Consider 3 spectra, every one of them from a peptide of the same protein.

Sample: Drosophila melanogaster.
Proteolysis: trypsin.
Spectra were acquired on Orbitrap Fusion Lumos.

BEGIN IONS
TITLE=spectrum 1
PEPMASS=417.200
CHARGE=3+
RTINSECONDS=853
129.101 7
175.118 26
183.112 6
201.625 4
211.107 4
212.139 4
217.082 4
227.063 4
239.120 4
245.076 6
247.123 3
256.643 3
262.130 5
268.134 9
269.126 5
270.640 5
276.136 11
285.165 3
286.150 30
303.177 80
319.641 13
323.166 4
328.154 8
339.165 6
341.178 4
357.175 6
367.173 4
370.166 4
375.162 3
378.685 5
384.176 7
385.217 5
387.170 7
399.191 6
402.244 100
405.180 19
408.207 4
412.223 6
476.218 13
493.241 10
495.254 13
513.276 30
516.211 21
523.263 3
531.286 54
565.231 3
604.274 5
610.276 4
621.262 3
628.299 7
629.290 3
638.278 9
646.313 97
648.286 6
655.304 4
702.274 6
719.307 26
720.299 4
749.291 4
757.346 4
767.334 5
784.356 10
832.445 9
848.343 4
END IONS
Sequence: M(+15.99)KEAQDEVQR (confidence 99%)
Assigned peaks: y1 = 175.118, y2 = 303.177, y3 = 402.244, y3²⁺ = 201.625, y4 = 531.286, y5 = 646.313, b2 = 276.136, b3 = 405.180, b4 = 476.218, b5 = 604.274, b6 = 719.307, b7 = 848.343, y2-H2O = 285.165, y2-NH3 = 286.150, y3-NH3 = 385.217, y4-H2O = 513.276, y5-H2O = 628.299, y5-NH3 = 629.290, y6-NH3 = 757.346, y6-H2O²⁺ = 378.685, b2-CH4SO = 212.139, b3-CH4SO = 341.178, b3-H2O = 387.170, b6-CH4SO = 655.304, b6-NH3 = 702.274, int. DE-CO = 217.082, int. DE-H2O = 227.063, int. DE = 245.076, int. EVQ-H2O = 339.165, int. EVQ = 357.175

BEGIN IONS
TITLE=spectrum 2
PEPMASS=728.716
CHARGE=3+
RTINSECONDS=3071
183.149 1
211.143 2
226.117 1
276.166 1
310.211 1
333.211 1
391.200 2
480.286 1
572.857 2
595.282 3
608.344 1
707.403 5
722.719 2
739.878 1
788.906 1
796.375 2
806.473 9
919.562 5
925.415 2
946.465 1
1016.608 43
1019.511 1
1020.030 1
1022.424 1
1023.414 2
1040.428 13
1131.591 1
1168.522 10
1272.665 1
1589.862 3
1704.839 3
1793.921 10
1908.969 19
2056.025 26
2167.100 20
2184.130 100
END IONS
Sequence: KFDGFSNEDKPLVVQFSVK (confidence 99%)
Assigned peaks: y3 = 333.211, y4 = 480.286, y5 = 608.344, y6 = 707.403, y7 = 806.473, y8 = 919.562, y9 = 1016.608, y10²⁺ = 572.857, y14 = 1589.862, y16 = 1793.921, y17 = 1908.969, y18 = 2056.025, b2 = 276.166, b3 = 391.200, b5 = 595.282, b7 = 796.375, b8 = 925.415, b9 = 1040.428, b10 = 1168.522, b14²⁺ = 788.906, b15 = 1704.839, b18²⁺ = 1019.511, y17-NH3²⁺ = 946.465, y18-NH3²⁺ = 1020.030, b9-H2O = 1022.424, b9-NH3 = 1023.414, precursor-H2O³⁺ = 722.719, precursor = 2184.130, int. PL-CO = 183.149, int. PL = 211.143, int. PLV = 310.211

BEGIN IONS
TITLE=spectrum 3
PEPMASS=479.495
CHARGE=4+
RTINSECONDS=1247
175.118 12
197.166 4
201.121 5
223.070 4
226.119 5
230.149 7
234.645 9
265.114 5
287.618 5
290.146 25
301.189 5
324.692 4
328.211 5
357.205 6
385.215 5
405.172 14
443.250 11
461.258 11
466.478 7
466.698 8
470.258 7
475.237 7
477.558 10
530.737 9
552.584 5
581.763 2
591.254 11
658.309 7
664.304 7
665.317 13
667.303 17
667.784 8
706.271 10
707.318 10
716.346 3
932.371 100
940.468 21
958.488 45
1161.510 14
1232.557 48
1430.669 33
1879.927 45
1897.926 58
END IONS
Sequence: KIKDPTATKPEDWDDR (confidence 99%)
Assigned peaks: y1 = 175.118, y2 = 290.146, y3 = 405.172, y4 = 591.254, y5 = 706.271, y7 = 932.371, y7²⁺ = 466.698, y8²⁺ = 530.737, y9 = 1161.510, y10 = 1232.557, y11²⁺ = 667.303, y12 = 1430.669, y12³⁺ = 477.558, y4-NH3²⁺ = 287.618, y11-H2O²⁺ = 658.309, y12-NH3²⁺ = 707.318, b4-NH3²⁺ = 234.645, precursor-NH3⁴⁺ = 475.237, int. TK = 230.149

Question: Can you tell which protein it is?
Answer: Calreticulin (Calr, P29413).

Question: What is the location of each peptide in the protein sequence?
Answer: KFDGFSNEDKPLVVQFSVK (80-98), KIKDPTATKPEDWDDR (207-222), MKEAQDEVQR (356-365).

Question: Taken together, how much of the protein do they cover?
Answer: Residues covered: 45; residues in the protein: 406; coverage: 11%.